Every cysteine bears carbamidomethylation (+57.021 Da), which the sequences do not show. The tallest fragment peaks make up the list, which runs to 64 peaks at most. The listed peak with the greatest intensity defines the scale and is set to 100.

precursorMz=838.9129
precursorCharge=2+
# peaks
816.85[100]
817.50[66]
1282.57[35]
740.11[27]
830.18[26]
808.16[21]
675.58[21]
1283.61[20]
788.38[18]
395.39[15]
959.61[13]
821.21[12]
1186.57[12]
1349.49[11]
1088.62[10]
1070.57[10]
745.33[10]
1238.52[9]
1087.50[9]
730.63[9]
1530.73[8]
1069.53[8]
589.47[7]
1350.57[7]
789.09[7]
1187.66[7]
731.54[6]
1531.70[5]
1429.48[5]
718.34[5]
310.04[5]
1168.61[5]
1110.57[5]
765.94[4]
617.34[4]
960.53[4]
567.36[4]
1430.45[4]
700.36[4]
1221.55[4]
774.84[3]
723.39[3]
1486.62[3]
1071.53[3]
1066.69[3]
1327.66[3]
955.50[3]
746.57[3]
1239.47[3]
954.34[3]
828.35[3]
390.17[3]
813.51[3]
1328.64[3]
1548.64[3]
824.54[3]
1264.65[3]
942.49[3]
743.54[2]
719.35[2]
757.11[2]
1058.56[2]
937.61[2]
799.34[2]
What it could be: none found
Precursor neutral mass: 1675.811 Da

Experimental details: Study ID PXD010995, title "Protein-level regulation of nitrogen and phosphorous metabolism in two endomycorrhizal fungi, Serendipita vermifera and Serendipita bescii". The sample was sourced from Serendipita vermifera MAFF 305830. The peptides result from digestion with trypsin. Fragment m/z values are accurate only to about 0.5.